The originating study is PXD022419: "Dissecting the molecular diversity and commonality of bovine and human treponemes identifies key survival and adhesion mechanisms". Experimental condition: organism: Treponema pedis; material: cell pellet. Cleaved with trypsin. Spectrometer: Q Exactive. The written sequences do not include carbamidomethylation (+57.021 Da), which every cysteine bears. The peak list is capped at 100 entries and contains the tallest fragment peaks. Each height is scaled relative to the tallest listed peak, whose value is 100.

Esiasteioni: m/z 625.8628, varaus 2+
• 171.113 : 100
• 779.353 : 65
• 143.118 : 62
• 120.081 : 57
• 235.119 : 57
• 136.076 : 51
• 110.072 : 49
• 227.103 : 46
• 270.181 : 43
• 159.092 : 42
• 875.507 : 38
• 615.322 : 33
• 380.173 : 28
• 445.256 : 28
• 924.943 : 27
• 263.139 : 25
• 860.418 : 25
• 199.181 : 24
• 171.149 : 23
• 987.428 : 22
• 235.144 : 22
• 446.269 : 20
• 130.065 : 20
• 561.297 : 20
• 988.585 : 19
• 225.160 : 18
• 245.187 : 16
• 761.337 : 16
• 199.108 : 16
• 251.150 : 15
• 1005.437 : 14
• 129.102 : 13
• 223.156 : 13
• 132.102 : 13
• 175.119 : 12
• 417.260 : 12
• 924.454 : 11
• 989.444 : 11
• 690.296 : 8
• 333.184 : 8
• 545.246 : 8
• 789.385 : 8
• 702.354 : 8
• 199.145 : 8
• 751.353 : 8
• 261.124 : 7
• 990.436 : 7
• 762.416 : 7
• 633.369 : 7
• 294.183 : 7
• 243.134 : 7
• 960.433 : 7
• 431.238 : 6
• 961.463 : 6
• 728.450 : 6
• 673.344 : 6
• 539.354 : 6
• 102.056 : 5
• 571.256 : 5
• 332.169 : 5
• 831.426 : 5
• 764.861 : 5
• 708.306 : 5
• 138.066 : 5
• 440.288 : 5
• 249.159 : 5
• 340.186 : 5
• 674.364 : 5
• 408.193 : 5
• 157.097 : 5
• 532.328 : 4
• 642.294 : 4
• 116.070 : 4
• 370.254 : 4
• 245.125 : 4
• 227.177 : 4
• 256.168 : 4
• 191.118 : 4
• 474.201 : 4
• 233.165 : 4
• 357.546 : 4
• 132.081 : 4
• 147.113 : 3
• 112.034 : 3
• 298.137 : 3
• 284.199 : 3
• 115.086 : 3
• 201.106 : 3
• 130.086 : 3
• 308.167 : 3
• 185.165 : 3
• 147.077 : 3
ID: VYILETPLFR
ID confidence: very strong
Calculated mass: 1249.7071 Da; Precursor mass error: +3.2 ppm; Intensity explained: 19%; Bond coverage: 6 of 9; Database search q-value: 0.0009; Observed mass: 1249.711 Da; Order not shown by the fragments: V1-Y2, P7-F9
Peak annotations: immonium E (102.056), immonium F (120.081), immonium Y (136.076), y1 (175.119), a2 (235.144), b2-H2O (245.125), b2 (263.139), y3-H2O (417.260), y4 (532.328), y5 (633.369), y6 (762.416), y7 (875.507), y8 (988.585)
Further peaks fit a co-eluting peptide: VAVVGLLPPHIPMWEASSPSHFK (4+, m/z 625.59): y1 (147.113), b2 (171.113), b3 (270.181), y2 (294.183), y3 (431.238), b6 (539.354), y5 (615.322), y6 (702.354), y7 (789.385)